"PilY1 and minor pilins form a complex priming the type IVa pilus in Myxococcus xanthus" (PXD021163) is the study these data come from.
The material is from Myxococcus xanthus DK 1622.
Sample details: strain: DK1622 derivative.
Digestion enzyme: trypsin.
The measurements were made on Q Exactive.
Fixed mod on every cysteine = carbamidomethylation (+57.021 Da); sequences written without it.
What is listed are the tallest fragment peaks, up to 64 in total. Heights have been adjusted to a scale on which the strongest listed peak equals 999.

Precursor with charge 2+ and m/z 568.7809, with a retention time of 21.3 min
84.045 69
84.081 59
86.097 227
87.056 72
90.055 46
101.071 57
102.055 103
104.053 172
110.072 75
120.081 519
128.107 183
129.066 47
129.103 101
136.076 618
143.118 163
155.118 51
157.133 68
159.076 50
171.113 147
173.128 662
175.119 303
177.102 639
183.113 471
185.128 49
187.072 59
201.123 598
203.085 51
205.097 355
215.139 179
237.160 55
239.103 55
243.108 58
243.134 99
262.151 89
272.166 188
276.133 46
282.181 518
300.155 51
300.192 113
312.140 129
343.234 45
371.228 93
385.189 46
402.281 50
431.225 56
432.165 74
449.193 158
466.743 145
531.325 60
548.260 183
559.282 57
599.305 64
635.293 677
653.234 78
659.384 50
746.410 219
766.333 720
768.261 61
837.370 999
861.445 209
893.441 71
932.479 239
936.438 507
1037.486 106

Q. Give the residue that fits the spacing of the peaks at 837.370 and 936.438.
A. They sit 99.068 apart, and that matches valine (V) (residue mass 99.068).

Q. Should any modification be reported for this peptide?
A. Negative.

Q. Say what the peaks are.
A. 87.056 (imm N), 104.053 (imm M), 143.118 (internal-VA-CO), 171.113 (internal-VA), 173.128 (a2+), 175.119 (y1+), 183.113 (b2-H2O+), 201.123 (b2+), 203.085 (internal-AM), 282.181 (b3-H2O+), 300.192 (b3+), 343.234 (a4+), 371.228 (b4+), 432.165 (y3-NH3+), 449.193 (y3+), 548.260 (y4+), 635.293 (y5+), 766.333 (y6+), 837.370 (y7+), 936.438 (y8+), 1037.486 (y9+)

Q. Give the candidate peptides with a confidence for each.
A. {"VTVAMSVNCR": "firm, 99%"}

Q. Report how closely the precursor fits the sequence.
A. Against the calculated m/z of 568.7812, the error is -0.5 ppm.